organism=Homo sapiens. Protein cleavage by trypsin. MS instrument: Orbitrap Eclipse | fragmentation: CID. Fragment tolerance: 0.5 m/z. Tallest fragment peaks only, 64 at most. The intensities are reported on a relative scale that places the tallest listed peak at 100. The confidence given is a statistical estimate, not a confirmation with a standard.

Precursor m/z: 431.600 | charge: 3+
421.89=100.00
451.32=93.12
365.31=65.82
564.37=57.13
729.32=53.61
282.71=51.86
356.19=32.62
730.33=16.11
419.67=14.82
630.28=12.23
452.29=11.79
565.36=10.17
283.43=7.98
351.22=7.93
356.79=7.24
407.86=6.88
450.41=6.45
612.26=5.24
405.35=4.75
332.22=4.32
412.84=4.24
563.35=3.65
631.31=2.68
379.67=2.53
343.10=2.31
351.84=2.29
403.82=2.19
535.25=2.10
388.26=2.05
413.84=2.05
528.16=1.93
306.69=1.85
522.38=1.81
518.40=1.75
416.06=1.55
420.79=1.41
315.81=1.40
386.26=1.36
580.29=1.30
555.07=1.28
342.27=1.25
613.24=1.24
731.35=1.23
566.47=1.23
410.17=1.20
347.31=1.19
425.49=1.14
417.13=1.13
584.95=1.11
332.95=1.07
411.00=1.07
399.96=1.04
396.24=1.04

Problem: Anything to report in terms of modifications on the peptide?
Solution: Yes, the peptide is modified: a TMTpro tag on K9.

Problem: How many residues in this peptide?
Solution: A total of 9 residues.

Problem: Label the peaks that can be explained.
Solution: [(451.32, "y_1 +K(+304.21)"), (564.37, "y_2 +I"), (282.71, "y_2++"), (332.22, "y_3++ +V"), (630.28, "b_6"), (729.32, "b_7 +V"), (365.31, "b_7++"), (421.89, "b_8++ +I"), (612.26, "b_6-H2O"), (356.19, "b_7-H2O++"), (452.29, "y_1 M+1"), (565.36, "y_2 M+1"), (613.24, "b_6-H2O M+1"), (631.31, "b_6 M+1"), (730.33, "b_7 M+1")]

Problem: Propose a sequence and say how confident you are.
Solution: TRPSSTVIK(+304.21) (0.90)

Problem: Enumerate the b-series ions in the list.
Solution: b6, b7 and b8.

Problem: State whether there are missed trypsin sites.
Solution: No missed sites.

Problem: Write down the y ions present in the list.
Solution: y1, y2 and y3.